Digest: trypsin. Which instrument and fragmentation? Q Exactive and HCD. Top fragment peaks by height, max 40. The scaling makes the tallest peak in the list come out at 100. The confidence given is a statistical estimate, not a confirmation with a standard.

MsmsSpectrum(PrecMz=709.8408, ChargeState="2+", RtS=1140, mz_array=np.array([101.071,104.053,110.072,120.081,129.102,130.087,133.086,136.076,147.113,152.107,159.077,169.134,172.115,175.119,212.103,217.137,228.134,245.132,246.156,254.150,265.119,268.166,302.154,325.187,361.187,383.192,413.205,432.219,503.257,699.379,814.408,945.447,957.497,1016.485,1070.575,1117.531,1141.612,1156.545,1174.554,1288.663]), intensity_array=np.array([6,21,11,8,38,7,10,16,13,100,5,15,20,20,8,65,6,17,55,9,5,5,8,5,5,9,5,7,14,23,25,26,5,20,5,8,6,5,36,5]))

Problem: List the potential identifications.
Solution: MLGTAMDK(cr)AADAR
Confidence: 99%
Close rivals: none

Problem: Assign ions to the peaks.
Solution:
m/z 104.053: M immonium
m/z 159.077: internal-GT
m/z 175.119: y1
m/z 217.137: a2
m/z 245.132: b2
m/z 246.156: y2
m/z 268.166: internal-K(cr)A
m/z 302.154: b3
m/z 361.187: y3
m/z 383.192: internal-DK(cr)A
m/z 432.219: y4
m/z 503.257: y5
m/z 699.379: y6
m/z 814.408: y7
m/z 945.447: y8
m/z 1016.485: y9
m/z 1117.531: y10
m/z 1156.545: y11-H2O
m/z 1174.554: y11

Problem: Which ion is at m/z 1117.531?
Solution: The ion observed at m/z 1117.531 is y10. It represents the last 10 residues (TAMDKAADAR), charge 1+.